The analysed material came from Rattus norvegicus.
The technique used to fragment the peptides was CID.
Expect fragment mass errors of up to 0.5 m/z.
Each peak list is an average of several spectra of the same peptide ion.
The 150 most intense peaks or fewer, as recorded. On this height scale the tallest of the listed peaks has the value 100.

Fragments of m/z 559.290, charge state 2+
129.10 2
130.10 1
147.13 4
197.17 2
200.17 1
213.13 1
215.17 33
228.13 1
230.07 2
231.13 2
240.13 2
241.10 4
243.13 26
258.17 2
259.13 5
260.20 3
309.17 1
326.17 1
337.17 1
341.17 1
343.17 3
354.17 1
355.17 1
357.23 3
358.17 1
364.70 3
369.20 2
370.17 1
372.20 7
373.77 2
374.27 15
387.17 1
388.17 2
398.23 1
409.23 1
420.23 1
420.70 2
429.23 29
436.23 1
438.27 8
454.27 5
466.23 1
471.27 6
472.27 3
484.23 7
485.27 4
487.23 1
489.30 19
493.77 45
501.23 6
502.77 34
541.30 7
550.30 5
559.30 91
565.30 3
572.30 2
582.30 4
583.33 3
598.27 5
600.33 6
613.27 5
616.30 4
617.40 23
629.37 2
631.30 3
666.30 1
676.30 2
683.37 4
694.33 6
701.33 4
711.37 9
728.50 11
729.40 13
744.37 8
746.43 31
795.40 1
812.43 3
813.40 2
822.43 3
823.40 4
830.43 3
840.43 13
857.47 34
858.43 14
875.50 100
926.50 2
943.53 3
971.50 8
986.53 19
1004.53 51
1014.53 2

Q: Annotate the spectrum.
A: 147.13 -> y1+ +K; 260.20 -> y2+ +L; 374.27 -> y3+ +N; 489.30 -> y4+ +D; 617.40 -> y5+ +K; 746.43 -> y6+ +E; 373.77 -> y6++; 875.50 -> y7+ +E; 438.27 -> y7++; 1004.53 -> y8+ +E; 502.77 -> y8++; 243.13 -> b2+ +IE; 372.20 -> b3+ +E; 501.23 -> b4+ +E; 629.37 -> b5+ +K; 744.37 -> b6+ +D; 971.50 -> b8+ +NL; 129.10 -> y1-H2O+; 357.23 -> y3-NH3+; 471.27 -> y4-H2O+; 600.33 -> y5-NH3+; 728.50 -> y6-H2O+; 729.40 -> y6-NH3+; 429.23 -> y7-H2O++; 986.53 -> y8-H2O+; 493.77 -> y8-H2O++; 840.43 -> b7-H2O+; 215.17 -> a2+; 830.43 -> a7+; 943.53 -> a8+; 550.30 -> parent-H2O++; 358.17 -> y3-NH3+ M+1

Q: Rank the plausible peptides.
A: IEEEKDNLK, 0.99

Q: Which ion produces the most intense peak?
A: The ion y7+ gives the peak at m/z 875.50; it corresponds to the last 7 residues (EEKDNLK), charge 1+.

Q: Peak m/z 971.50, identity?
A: Peak at m/z 971.50, assigned b8+: the first 8 residues (IEEEKDNL), charge 1+.

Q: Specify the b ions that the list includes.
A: b2, b3, b4, b5, b6 and b8.